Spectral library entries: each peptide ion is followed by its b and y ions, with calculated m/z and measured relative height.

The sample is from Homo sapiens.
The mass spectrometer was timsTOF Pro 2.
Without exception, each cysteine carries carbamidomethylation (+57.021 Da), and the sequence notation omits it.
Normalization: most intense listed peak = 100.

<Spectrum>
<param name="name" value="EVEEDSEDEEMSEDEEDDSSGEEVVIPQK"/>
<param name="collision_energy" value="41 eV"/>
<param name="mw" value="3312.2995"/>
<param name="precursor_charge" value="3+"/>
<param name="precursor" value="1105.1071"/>
<moz>275.171 358.161 372.224 471.269 485.308 487.203 543.295 584.377 602.230 683.445 689.262 701.838 812.488 818.305 888.395 933.332 996.432 998.552 1061.952 1062.375 1085.584 1172.616 1190.995 1191.417 1287.643 1322.458 1356.545 1409.490</moz>
<h>19 8 100 18 36 6 12 49 4 10 15 11 19 15 9 26 11 15 4 15 6 9 4 11 7 4 3 4</h>
<label>"y_2" "b_3" "y_3" "y_8^2+" "y_4" "b_4" "y_10^2+" "y_5" "b_5" "y_6" "b_6" "y_13^2+" "y_7" "b_7" "y_16^2+" "b_8" "y_18^2+" "y_9" "y_19^2+" "b_9" "y_10" "y_11" "y_21^2+" "b_10" "y_12" "b_11" "y_24^2+" "b_12"</label>
</Spectrum>

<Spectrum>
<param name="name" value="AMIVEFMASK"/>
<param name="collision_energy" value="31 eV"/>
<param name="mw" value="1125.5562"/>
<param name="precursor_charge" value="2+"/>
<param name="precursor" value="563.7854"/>
<moz>305.182 436.222 583.291 712.333 811.402 924.486 1055.526</moz>
<h>59 29 79 100 27 56 12</h>
<label>"y_3" "y_4" "y_5" "y_6" "y_7" "y_8" "y_9"</label>
</Spectrum>

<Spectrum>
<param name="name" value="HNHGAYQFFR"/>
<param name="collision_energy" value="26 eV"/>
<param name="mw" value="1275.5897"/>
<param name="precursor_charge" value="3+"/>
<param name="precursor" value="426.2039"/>
<moz>195.088 223.598 252.109 259.117 322.187 389.168 446.189 469.256 517.227 597.314 680.290 760.378 808.349</moz>
<h>100 88 75 81 74 40 48 96 77 81 44 64 36</h>
<label>"b_3^2+" "b_4^2+" "b_2" "b_5^2+" "y_2" "b_3" "b_4" "y_3" "b_5" "y_4" "b_6" "y_5" "b_7"</label>
</Spectrum>

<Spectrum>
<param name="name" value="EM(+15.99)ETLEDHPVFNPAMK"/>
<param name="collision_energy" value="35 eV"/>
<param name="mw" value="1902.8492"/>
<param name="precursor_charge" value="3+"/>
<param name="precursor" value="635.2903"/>
<moz>278.153 446.243 452.241 507.176 520.771 560.286 578.284 642.806 699.348 707.354 729.814 749.872 806.423 814.393 864.329 903.476</moz>
<h>30 74 100 54 37 76 62 41 93 57 36 49 26 51 43 11</h>
<label>"y_2" "y_4" "y_8^2+" "b_4" "y_9^2+" "y_5" "y_10^2+" "y_11^2+" "y_12^2+" "y_6" "b_12^2+" "y_13^2+" "y_7" "y_14^2+" "b_7" "y_8"</label>
</Spectrum>

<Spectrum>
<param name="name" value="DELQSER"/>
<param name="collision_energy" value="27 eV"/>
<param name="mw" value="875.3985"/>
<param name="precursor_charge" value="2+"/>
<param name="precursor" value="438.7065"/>
<moz>245.077 304.162 391.194 519.252 632.336 761.379</moz>
<h>14 3 55 100 35 8</h>
<label>"b_2" "y_2" "y_3" "y_4" "y_5" "y_6"</label>
</Spectrum>

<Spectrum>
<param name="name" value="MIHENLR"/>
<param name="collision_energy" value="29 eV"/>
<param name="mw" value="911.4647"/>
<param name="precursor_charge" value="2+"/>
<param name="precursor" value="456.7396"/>
<moz>288.203 382.191 402.246 531.289 625.276 668.347 781.432</moz>
<h>46 18 57 59 26 100 29</h>
<label>"y_2" "b_3" "y_3" "y_4" "b_5" "y_5" "y_6"</label>
</Spectrum>

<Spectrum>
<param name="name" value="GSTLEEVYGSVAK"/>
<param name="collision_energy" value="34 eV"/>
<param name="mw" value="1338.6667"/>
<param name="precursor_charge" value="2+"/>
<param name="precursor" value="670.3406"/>
<moz>317.218 359.193 404.250 461.272 488.235 617.278 624.335 723.404 852.446 879.409 981.489 1094.573</moz>
<h>100 40 18 32 57 50 66 35 15 40 78 40</h>
<label>"y_3" "b_4" "y_4" "y_5" "b_5" "b_6" "y_6" "y_7" "y_8" "b_8" "y_9" "y_10"</label>
</Spectrum>

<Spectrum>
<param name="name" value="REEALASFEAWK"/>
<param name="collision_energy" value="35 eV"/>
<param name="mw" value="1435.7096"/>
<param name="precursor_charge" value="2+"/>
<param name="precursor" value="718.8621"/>
<moz>333.192 404.229 415.194 599.315 680.340 757.384 904.452 1033.495 1104.532</moz>
<h>88 88 100 26 22 74 22 40 24</h>
<label>"y_2" "y_3" "b_3" "b_5" "y_5" "b_7" "b_8" "b_9" "b_10"</label>
</Spectrum>

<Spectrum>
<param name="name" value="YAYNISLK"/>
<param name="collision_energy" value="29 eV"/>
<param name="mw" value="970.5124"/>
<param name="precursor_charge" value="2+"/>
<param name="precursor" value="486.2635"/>
<moz>235.108 260.197 347.229 460.313 512.214 574.356 625.298 712.330 737.419 808.456</moz>
<h>73 59 61 31 22 71 22 40 100 30</h>
<label>"b_2" "y_2" "y_3" "y_4" "b_4" "y_5" "b_5" "b_6" "y_6" "y_7"</label>
</Spectrum>

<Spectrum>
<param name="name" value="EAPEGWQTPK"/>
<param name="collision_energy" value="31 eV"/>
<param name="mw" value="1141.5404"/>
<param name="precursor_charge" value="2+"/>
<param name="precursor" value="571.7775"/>
<moz>244.166 345.213 473.272 659.351 716.373 845.415 942.468</moz>
<h>25 26 31 22 100 33 36</h>
<label>"y_2" "y_3" "y_4" "y_5" "y_6" "y_7" "y_8"</label>
</Spectrum>

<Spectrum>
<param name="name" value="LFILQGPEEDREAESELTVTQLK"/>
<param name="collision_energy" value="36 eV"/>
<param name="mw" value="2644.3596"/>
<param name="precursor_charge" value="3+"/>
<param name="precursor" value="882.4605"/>
<moz>261.160 374.244 487.328 489.303 588.372 615.386 672.408 689.419 749.880 802.503 809.918 814.402 857.918 874.439 922.439 931.546 978.981 987.487 1015.997 1018.578 1027.546 1080.027 1136.569 1193.111 1193.592</moz>
<h>76 81 27 69 15 70 40 100 25 15 31 28 12 24 30 25 25 49 95 31 32 88 52 11 48</h>
<label>"b_2" "b_3" "b_4" "y_4" "y_5" "b_5" "b_6" "y_6" "b_13^2+" "y_7" "y_14^2+" "b_14^2+" "b_15^2+" "y_15^2+" "b_16^2+" "y_8" "b_17^2+" "y_17^2+" "y_18^2+" "y_9" "b_9" "y_19^2+" "y_20^2+" "y_21^2+" "b_21^2+"</label>
</Spectrum>

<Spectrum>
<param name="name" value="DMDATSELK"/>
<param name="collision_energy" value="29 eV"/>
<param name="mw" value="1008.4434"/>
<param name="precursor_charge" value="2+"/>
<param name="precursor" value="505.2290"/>
<moz>247.075 260.197 362.102 389.239 433.139 476.271 577.319 648.356 763.383</moz>
<h>58 61 39 25 46 27 39 100 63</h>
<label>"b_2" "y_2" "b_3" "y_3" "b_4" "y_4" "y_5" "y_6" "y_7"</label>
</Spectrum>